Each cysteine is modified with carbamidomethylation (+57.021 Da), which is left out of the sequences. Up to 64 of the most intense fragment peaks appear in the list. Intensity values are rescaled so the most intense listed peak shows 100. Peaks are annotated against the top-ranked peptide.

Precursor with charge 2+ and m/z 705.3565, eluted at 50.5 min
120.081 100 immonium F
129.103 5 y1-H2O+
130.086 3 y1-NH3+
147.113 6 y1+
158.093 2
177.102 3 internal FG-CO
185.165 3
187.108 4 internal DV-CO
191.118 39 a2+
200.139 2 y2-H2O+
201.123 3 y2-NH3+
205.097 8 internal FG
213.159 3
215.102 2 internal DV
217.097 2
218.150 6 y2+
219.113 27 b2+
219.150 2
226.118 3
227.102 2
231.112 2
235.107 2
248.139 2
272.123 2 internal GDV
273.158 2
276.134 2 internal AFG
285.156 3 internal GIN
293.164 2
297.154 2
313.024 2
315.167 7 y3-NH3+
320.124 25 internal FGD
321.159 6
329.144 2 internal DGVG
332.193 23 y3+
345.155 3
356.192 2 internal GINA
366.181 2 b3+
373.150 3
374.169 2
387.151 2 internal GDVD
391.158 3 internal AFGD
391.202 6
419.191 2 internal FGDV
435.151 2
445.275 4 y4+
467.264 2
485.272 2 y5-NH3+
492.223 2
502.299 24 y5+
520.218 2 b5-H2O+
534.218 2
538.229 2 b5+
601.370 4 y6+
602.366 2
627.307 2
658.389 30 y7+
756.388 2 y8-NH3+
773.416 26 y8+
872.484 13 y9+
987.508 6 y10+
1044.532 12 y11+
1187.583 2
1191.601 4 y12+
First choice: FAFGDVDGVGINAK (prob. 99%)
PTMs: none; Molecular formula: C64H96N16O20; Calculated mass: 1408.6987 Da; Mass error: -0.2 ppm; Matched intensity: 87%; Observed mass: 1408.698 Da

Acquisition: This one is from Homo sapiens. MS/MS fragmentation: HCD.